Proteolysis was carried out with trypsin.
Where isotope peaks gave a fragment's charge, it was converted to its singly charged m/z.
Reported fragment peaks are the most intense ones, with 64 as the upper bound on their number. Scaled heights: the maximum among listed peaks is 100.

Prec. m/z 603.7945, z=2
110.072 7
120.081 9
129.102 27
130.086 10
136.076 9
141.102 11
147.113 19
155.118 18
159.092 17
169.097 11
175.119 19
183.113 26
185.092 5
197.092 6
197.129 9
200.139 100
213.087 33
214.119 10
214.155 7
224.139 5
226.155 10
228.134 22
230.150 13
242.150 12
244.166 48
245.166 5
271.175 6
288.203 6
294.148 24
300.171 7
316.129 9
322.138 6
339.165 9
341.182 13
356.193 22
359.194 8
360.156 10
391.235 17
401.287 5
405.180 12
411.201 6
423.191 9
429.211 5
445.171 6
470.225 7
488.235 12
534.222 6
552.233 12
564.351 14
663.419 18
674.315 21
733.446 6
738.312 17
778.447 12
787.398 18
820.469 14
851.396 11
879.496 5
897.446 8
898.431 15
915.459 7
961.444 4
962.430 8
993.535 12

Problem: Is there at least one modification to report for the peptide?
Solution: Yes - oxidation on M8.

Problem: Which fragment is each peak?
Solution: 147.11 is y1; 294.15 is y2; 423.19 is y3; 552.23 is y4; 738.31 is y5; 851.40 is y6; 228.13 is b2; 356.19 is b3; 129.10 is y1-H2O; 130.09 is y1-NH3; 230.15 is y2-CH4SO; 359.19 is y3-CH4SO; 405.18 is y3-H2O; 488.24 is y4-CH4SO; 534.22 is y4-H2O; 674.32 is y5-CH4SO; 787.40 is y6-CH4SO; 915.46 is y7-CH4SO; 961.44 is y7-H2O; 962.43 is y7-NH3; 339.17 is b3-NH3; 200.14 is a2; 411.20 is int(LWE-H2O); 429.21 is int(LWE); 445.17 is int(WEE); 159.09 is W immonium

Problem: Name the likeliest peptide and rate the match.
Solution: NLQLWEEM[+15.9949]K
Confidence: very high

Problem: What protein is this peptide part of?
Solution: Bifunctional glutamate/proline--tRNA ligase (LOC118275379, A0A9R0DQN4, Spodoptera frugiperda), residues 324 to 332; it is shared, with other genes numbering 2.

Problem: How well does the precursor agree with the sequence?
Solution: A theoretical m/z of 603.7948 puts the error at -0.5 ppm.